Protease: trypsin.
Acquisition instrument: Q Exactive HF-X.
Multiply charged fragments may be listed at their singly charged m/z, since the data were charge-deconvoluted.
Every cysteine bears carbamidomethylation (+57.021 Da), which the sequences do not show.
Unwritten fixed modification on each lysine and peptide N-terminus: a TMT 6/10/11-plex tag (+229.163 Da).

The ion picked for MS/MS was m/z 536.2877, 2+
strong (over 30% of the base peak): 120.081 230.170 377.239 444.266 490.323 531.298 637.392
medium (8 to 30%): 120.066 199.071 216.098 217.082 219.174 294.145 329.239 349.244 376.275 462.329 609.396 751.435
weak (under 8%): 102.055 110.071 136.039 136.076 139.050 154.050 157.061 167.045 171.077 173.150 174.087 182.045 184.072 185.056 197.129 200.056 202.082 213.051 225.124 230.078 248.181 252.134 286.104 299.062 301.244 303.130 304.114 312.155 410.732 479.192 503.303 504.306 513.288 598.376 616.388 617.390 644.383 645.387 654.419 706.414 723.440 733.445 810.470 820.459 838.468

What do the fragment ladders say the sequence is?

The neutral mass of the precursor (m/z 536.2877, 2+) is 1070.561 Da.

Take a proton (1.007) as the start and read the b series from the N-terminus:
b1 377.239: +376.232 = F with the terminal +229.16
b2 490.323: +113.084 = L/I
b3 637.392: +147.069 = F
b4 751.435: +114.043 = N
b5 838.468: +87.033 = S
Mass difference, last b ion to MH+ minus H2O: 215.09 = a gap consistent with N + T, or Q + S

That gives FLFNS[215.09]; these steps do not settle the rest. L = Leu or Ile.

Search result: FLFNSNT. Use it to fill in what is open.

Gap 215.09 -> NT (215.091)
Total: 1070.560 Da calculated, 1070.561 Da from the precursor.

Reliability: highly likely, 95%
Matched peaks:
mz,ion
120.066,y1
377.239,b1
490.323,b2
637.392,b3
751.435,b4
838.468,b5
102.055,y1-H2O
216.098,y2-H2O
217.082,y2-NH3
303.130,y3-H2O
304.114,y3-NH3
820.459,b5-H2O
349.244,a1
462.329,a2
609.396,a3
723.440,a4
810.470,a5
174.087,internal-NS-CO
184.072,internal-NS-H2O
202.082,internal-NS
120.081,imm F
230.170,whole tag